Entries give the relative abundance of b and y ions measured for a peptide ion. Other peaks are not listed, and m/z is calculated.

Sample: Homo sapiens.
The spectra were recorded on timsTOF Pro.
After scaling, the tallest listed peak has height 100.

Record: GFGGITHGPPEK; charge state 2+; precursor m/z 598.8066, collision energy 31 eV
262.119 40 b3
276.155 62 y2
319.140 82 b4
373.208 37 y3
432.224 29 b5
470.261 72 y4
527.282 60 y5
664.341 64 y6
670.331 100 b7
727.352 54 b8
765.389 28 y7
824.405 43 b9
878.473 47 y8
921.458 70 b10
935.495 39 y9
992.516 61 y10
1050.500 38 b11

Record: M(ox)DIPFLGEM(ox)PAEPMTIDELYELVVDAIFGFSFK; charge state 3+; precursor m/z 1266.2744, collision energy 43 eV
528.282 86 y4
585.303 100 y5
733.359 62 b6
1031.520 23 y9
1066.458 47 b9
1130.588 32 y10
1217.616 73 y21++

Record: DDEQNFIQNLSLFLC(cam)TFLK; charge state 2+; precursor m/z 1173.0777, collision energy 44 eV
260.197 75 y2
488.162 63 b4
602.205 100 b5
668.344 64 y5
749.274 63 b6
781.428 67 y6
928.496 24 y7
990.416 51 b8
1104.459 58 b9
1417.659 64 b12
1483.798 20 y12

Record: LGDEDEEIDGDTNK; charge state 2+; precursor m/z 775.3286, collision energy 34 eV
261.156 52 y2
286.140 56 b3
362.203 72 y3
415.182 24 b4
477.230 67 y4
530.209 55 b5
534.252 29 y5
649.279 46 y6
659.252 29 b6
762.363 100 y7
788.294 50 b7
891.405 97 y8
901.379 27 b8
1016.405 23 b9
1020.448 14 y9
1073.427 14 b10
1135.475 36 y10
1188.454 29 b11
1264.518 34 y11
1289.502 45 b12
1436.566 42 y13